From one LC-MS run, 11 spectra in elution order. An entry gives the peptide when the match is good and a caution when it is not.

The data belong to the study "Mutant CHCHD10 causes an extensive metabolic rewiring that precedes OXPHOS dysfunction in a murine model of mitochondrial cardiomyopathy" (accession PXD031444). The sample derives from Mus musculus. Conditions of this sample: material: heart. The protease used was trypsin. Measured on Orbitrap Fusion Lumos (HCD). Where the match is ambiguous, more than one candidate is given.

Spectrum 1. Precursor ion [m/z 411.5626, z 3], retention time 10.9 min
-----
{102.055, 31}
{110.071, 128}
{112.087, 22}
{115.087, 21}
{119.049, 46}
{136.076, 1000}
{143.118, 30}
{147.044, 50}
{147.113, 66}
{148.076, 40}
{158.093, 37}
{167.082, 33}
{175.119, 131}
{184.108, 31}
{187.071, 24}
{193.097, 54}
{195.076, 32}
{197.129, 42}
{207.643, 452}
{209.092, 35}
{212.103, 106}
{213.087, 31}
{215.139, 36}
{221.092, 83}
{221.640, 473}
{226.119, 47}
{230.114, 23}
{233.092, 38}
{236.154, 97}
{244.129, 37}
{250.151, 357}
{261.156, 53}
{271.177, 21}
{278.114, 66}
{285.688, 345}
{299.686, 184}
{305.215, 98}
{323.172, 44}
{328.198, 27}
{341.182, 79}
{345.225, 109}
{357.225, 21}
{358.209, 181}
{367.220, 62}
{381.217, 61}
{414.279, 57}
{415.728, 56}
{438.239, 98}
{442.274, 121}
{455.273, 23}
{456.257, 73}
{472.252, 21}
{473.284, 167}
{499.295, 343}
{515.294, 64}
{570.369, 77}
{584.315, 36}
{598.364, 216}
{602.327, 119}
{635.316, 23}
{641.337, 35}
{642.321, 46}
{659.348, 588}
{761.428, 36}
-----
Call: no peptide assigned

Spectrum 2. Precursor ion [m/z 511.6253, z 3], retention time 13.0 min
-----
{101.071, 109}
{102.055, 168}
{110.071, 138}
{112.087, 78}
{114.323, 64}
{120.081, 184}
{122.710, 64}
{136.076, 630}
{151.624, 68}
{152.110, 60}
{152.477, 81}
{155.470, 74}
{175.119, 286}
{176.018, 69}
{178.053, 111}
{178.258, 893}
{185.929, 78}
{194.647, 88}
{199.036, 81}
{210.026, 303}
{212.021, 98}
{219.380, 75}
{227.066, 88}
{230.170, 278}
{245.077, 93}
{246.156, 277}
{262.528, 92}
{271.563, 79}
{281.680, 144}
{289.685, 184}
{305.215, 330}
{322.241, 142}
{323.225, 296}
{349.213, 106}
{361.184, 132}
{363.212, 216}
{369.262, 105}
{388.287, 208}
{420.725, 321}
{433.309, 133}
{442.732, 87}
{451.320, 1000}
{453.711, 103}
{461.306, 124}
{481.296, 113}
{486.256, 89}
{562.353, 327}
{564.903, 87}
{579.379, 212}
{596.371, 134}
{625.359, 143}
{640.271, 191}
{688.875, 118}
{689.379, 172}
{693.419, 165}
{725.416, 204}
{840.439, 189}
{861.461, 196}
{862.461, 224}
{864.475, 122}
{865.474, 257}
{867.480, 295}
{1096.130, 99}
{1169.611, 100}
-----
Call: [TMTpro]-KYEDNQK[TMTpro] 0.35 or K[TMTpro]YEDNQK[TMTpro] 0.35
The doubt is over which residue is modified.
Annotated peaks under the best match:
101.071 → Q immonium
102.055 → E immonium
136.076 → Y immonium
281.680 → y2-NH3 2+
289.685 → b2-H2O 2+
305.215 → cleaved tag
363.212 → b3 2+
420.725 → b4 2+
433.309 → b1
451.320 → y1
562.353 → y2-NH3
579.379 → y2
596.371 → b2
693.419 → y3
725.416 → b3
840.439 → b4

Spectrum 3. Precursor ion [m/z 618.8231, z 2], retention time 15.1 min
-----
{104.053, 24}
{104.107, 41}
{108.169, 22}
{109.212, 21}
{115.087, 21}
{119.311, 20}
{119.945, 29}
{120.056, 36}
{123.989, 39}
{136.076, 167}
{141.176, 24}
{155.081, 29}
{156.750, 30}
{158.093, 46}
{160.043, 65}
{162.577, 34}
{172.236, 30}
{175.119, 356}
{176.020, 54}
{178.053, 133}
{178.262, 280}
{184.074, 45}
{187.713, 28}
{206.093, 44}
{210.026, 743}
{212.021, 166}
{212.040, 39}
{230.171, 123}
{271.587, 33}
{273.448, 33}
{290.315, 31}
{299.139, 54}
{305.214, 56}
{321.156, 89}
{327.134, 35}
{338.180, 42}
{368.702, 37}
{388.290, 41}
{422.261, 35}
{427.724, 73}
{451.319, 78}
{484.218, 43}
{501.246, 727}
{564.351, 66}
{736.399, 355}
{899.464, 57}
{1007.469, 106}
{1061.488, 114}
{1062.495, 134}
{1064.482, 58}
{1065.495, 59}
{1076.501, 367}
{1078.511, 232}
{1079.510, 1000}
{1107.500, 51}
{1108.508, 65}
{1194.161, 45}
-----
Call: MK[TMTpro]GDYYR 0.85
PTMs: a TMTpro tag on K2; Calculated monoisotopic mass: 1235.6293 Da; Mass error: +1.9 ppm; Matched intensity: 30%
Annotated peaks:
104.053 → M immonium
136.076 → Y immonium
158.093 → y1-NH3
175.119 → y1
305.214 → cleaved tag
321.156 → y2-NH3
338.180 → y2
368.702 → b4 2+
484.218 → y3-NH3
501.246 → y3
564.351 → b2
736.399 → b4
899.464 → b5

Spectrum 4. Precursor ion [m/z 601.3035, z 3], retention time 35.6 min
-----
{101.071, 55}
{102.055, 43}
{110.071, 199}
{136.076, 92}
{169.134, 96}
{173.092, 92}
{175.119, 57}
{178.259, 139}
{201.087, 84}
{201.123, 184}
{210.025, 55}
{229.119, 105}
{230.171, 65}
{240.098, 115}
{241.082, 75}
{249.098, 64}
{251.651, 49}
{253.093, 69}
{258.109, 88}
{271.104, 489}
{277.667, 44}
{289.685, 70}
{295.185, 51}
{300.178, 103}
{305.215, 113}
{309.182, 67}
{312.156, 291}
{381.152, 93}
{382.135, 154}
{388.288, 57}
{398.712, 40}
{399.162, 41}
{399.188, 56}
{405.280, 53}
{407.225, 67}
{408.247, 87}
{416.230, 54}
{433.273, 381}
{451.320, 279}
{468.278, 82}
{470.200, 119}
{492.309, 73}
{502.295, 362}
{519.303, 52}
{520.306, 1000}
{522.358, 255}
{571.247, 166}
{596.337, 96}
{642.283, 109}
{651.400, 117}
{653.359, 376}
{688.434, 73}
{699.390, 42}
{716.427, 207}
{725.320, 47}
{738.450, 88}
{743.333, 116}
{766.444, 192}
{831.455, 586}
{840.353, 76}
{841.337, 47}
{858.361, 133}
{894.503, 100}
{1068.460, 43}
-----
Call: [TMTpro]-QSPVDIDTATAQHD 0.99
PTMs: a TMTpro tag on the N-terminus; Calculated monoisotopic mass: 1800.8815 Da; Mass error: +4.0 ppm; Matched intensity: 62%
Annotated peaks:
101.071 → Q immonium
110.071 → H immonium
173.092 → int. TA
201.123 → int. DI-CO
229.119 → int. DI
253.093 → y2-H2O
271.104 → y2
305.215 → cleaved tag
312.156 → int. PVD
381.152 → y3-H2O
382.135 → y3-NH3
399.162 → y3
399.188 → int. SPVD
405.280 → a1
433.273 → b1
470.200 → y4
492.309 → a2
502.295 → b2-H2O
520.306 → b2
571.247 → y5
642.283 → y6
688.434 → a4
716.427 → b4
725.320 → y7-H2O
743.333 → y7
831.455 → b5
840.353 → y8-H2O
841.337 → y8-NH3
858.361 → y8
1068.460 → y10-H2O

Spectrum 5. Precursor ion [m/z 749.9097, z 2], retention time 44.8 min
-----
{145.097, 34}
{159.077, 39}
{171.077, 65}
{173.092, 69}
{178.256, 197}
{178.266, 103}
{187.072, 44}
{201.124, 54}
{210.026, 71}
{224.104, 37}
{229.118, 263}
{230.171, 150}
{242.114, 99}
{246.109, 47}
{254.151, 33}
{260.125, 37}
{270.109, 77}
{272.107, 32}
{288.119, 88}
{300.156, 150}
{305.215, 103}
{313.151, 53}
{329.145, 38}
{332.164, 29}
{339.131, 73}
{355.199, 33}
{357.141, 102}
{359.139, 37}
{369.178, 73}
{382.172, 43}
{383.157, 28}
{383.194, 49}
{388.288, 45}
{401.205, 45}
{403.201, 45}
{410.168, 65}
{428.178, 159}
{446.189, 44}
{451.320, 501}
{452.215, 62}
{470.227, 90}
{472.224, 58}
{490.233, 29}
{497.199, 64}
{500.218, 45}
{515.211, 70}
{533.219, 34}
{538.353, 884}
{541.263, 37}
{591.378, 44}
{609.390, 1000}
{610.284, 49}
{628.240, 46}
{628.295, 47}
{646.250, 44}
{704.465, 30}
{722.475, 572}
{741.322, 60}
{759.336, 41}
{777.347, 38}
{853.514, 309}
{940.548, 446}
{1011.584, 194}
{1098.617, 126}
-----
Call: IDATSASMLASK[TMTpro] 0.99
PTMs: a TMTpro tag on K12; Calculated monoisotopic mass: 1497.8033 Da; Mass error: +1.0 ppm; Matched intensity: 73%; Protein: Protein disulfide-isomerase A4 (Pdia4, P08003); Species: Mus musculus
Annotated peaks:
145.097 → int. AT-CO
159.077 → int. SA
173.092 → int. AT
187.072 → int. DA
201.124 → a2
229.118 → b2
242.114 → int. ATS-H2O
246.109 → int. SAS
260.125 → int. ATS
270.109 → int. DAT-H2O
288.119 → int. DAT
300.156 → b3
305.215 → cleaved tag
332.164 → int. SML
383.194 → b4-H2O
401.205 → b4
403.201 → int. ASML
451.320 → y1
470.227 → b5-H2O
538.353 → y2
541.263 → b6-H2O
591.378 → y3-H2O
609.390 → y3
628.295 → b7-H2O
704.465 → y4-H2O
722.475 → y4
759.336 → b8-H2O
777.347 → b8
853.514 → y5
940.548 → y6
1011.584 → y7
1098.617 → y8

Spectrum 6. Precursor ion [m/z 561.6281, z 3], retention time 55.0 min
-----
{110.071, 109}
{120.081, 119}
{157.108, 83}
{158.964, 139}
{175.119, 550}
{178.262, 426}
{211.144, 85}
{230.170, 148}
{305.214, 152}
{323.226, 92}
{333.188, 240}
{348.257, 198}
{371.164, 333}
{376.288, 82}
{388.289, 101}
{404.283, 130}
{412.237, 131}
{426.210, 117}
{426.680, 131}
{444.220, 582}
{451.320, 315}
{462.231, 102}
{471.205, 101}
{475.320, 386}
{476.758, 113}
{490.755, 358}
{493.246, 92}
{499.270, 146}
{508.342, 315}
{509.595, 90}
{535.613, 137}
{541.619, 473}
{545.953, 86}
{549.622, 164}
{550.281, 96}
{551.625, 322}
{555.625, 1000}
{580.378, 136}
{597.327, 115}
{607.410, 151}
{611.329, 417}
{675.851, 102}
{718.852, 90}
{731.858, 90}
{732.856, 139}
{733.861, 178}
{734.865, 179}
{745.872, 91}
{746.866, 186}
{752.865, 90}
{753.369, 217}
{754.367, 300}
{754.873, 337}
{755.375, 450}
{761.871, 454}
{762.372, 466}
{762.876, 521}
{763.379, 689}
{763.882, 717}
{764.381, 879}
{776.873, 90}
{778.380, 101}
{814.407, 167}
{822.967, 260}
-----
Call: [TMTpro]-VAPLGAELQESAR plus a calcium ion in place of two protons (+37.947 Da), site not determined 0.90
Protein: Apolipoprotein A-I (Apoa1, Q00623); Species: Mus musculus
Annotated peaks:
157.108 → y1-H2O
175.119 → y1
305.214 → cleaved tag
333.188 → y3
376.288 → a1
404.283 → b1
426.680 → y7-H2O 2+
444.220 → y4-H2O
462.231 → y4
471.205 → y8 2+
475.320 → b2
555.625 → precursor-H2O 3+

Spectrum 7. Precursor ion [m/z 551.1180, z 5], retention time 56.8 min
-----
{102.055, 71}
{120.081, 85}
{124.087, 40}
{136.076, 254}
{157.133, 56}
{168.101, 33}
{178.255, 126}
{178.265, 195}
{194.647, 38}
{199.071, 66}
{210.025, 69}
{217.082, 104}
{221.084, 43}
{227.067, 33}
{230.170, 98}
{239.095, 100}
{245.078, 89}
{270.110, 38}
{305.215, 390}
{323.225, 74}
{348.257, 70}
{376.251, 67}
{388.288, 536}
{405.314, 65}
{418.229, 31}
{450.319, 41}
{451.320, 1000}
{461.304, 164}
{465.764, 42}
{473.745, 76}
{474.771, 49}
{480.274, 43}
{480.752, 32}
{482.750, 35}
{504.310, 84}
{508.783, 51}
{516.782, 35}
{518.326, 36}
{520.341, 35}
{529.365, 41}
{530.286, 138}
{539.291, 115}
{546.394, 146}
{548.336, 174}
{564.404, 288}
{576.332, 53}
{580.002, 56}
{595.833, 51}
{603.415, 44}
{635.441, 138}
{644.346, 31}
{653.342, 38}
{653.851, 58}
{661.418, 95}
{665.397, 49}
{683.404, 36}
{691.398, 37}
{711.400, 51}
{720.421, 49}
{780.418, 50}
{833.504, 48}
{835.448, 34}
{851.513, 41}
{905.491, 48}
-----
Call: LK[TMTpro]GTEDELDK[TMTpro]YSEALK[TMTpro] 0.99
PTMs: a TMTpro tag on K2, a TMTpro tag on K10 and a TMTpro tag on K16; Calculated monoisotopic mass: 2750.5524 Da; Mass error: +0.5 ppm; Matched intensity: 51%
Annotated peaks:
102.055 → E immonium
136.076 → Y immonium
305.215 → cleaved tag
451.320 → y1
465.764 → b6-H2O 2+
474.771 → b6 2+
529.365 → b2-NH3
530.286 → b7-H2O 2+
539.291 → b7 2+
546.394 → b2
564.404 → y2
580.002 → b10 3+
595.833 → b8 2+
603.415 → b3
635.441 → y3
644.346 → b9-H2O 2+
653.342 → b9 2+
661.418 → int. LDK[TMTpro]
665.397 → int. K[TMTpro]YS-H2O
683.404 → int. K[TMTpro]YS
711.400 → int. DK[TMTpro]Y
720.421 → int. K[TMTpro]GTE
833.504 → b5
851.513 → y5

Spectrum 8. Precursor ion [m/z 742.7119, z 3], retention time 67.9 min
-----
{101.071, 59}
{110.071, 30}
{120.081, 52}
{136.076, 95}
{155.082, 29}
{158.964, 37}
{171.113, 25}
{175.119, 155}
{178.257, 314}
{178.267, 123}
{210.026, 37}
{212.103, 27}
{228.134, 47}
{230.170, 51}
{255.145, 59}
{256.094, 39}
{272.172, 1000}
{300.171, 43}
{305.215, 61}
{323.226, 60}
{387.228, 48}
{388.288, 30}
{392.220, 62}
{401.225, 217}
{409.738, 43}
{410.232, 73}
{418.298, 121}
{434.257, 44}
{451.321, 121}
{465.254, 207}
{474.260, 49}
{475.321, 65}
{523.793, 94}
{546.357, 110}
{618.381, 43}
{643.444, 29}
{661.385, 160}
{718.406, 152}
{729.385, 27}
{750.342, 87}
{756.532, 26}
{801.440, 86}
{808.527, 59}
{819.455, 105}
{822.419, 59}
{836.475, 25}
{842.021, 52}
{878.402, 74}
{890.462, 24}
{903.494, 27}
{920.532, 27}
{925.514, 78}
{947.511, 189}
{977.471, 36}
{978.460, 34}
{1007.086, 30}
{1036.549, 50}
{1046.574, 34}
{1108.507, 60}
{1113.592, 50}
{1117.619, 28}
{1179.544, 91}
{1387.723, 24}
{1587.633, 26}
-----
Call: [TMTpro]-IGADGTQVAMVQFTDDPR with an M+1 precursor 0.99
PTMs: a TMTpro tag on the N-terminus; Calculated monoisotopic mass: 2224.1119 Da; Matched intensity: 57%; Protein: Collagen alpha-1(XIV) chain (Col14a1, Q80X19); Species: Mus musculus
Annotated peaks:
101.071 → Q immonium
120.081 → F immonium
171.113 → int. VA
175.119 → y1
228.134 → int. QV
255.145 → y2-NH3
272.172 → y2
305.215 → cleaved tag
401.225 → int. VAMV
418.298 → b1
475.321 → b2
546.357 → b3
661.385 → b4
718.406 → b5
750.342 → y6
801.440 → b6-H2O
819.455 → b6
878.402 → y7
947.511 → b7
977.471 → y8
1046.574 → b8
1108.507 → y9
1117.619 → b9
1179.544 → y10

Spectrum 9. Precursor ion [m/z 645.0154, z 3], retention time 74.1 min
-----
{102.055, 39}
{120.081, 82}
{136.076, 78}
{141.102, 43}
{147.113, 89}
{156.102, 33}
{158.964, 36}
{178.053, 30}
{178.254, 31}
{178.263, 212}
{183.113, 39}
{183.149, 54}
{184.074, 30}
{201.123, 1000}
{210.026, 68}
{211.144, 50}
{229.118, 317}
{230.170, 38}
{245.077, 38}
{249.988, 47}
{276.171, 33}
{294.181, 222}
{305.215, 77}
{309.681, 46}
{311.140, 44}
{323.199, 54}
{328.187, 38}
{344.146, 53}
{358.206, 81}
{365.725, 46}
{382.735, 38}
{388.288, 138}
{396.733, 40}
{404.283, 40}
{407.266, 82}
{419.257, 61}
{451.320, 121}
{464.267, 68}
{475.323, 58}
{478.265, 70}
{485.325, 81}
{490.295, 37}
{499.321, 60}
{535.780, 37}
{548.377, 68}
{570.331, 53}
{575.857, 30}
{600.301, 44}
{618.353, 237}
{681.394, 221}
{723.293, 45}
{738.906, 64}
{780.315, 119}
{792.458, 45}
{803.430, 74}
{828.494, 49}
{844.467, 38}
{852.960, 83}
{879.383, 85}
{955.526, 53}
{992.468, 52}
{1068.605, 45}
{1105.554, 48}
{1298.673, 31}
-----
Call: [TMTpro]-NAQPLLLVGPEQEQA with a sodium ion in place of a proton (+21.982 Da); the site is not settled 0.40
Annotated peaks:
102.055 → E immonium
305.215 → cleaved tag
419.257 → b1
490.295 → b2
618.353 → b3
723.293 → y6
780.315 → y7
828.494 → b5
879.383 → y8
992.468 → y9
1105.554 → y10
1298.673 → y12-NH3

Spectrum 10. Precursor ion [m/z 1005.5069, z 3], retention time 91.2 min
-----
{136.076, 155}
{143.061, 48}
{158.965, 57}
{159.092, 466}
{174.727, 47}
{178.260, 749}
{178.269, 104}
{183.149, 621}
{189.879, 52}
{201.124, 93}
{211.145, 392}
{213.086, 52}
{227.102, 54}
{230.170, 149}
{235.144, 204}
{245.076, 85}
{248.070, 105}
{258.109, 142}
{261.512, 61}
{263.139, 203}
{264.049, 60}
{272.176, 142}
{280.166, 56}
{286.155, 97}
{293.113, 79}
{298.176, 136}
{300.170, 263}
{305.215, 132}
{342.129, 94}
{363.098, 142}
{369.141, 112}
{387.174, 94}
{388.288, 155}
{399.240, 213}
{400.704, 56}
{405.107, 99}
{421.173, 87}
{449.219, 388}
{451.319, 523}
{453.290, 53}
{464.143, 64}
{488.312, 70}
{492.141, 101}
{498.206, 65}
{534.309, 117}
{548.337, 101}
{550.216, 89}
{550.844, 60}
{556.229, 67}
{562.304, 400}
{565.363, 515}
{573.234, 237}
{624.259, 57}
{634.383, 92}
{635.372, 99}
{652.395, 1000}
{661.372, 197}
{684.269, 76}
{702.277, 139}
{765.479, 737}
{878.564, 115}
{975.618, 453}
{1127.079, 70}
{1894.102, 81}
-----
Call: YVWLVYEQEQPLSC[Carbamidomethyl]DEPILSNK[TMTpro] 0.90
PTMs: carbamidomethylation on C14 and a TMTpro tag on K22; Calculated monoisotopic mass: 3013.5068 Da; Mass error: -2.6 ppm; Matched intensity: 80%; Protein: Phosphatidylethanolamine-binding protein 1 (Pebp1, P70296); Species: Mus musculus
Annotated peaks:
136.076 → Y immonium
159.092 → W immonium
183.149 → int. PL-CO
201.124 → int. LS
211.145 → int. PL
227.102 → int. EP
235.144 → a2
245.076 → int. DE
248.070 → int. SC[Carbamidomethyl]
258.109 → int. EQ
263.139 → b2
272.176 → int. WL-CO
280.166 → int. PLS-H2O
286.155 → int. VW
293.113 → int. YE
298.176 → int. PLS
300.170 → int. WL
305.215 → cleaved tag
342.129 → int. DEP
363.098 → int. SC[Carbamidomethyl]D
399.240 → int. VWL
405.107 → int. C[Carbamidomethyl]DE
421.173 → int. YEQ
449.219 → b3
451.319 → y1
488.312 → y6 2+
492.141 → int. SC[Carbamidomethyl]DE
534.309 → a4
548.337 → y2-NH3
550.216 → int. YEQE
562.304 → b4
565.363 → y2
573.234 → int. PLSC[Carbamidomethyl]D
634.383 → y3-H2O
635.372 → y3-NH3
652.395 → y3
661.372 → b5
702.277 → int. PLSC[Carbamidomethyl]DE
765.479 → y4
878.564 → y5
975.618 → y6

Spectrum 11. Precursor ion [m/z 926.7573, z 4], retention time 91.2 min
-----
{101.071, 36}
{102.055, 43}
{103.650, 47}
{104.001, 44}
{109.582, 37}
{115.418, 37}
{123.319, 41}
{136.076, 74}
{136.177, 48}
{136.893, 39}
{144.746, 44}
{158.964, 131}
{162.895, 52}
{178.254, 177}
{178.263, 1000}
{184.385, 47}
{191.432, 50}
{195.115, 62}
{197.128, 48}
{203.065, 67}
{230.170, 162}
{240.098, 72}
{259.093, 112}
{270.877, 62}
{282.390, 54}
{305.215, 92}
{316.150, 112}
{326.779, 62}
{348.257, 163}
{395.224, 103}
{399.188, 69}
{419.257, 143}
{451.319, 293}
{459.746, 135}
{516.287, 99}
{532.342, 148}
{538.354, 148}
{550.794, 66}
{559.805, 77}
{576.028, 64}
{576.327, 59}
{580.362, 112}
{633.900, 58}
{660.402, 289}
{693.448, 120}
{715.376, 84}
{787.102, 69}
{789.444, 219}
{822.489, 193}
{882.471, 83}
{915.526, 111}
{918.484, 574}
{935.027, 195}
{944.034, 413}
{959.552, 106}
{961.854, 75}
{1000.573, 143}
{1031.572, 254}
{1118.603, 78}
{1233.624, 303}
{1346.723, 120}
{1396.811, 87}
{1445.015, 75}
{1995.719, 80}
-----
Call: [TMTpro]-NLQEEISDLTEQLGE[Dehydrated]GGK[TMTpro]NVHELEK[TMTpro] 0.80
Annotated peaks:
101.071 → Q immonium
102.055 → E immonium
203.065 → int. SD
259.093 → int. EE
305.215 → cleaved tag
316.150 → int. ISD
419.257 → b1
451.319 → y1
532.342 → b2
580.362 → y2
660.402 → b3
693.448 → y3
789.444 → b4
822.489 → y4
915.526 → y11 2+
918.484 → b5
935.027 → y12-H2O 2+
944.034 → y12 2+
959.552 → y5
1000.573 → y13 2+
1031.572 → b6
1118.603 → b7
1233.624 → b8
1346.723 → b9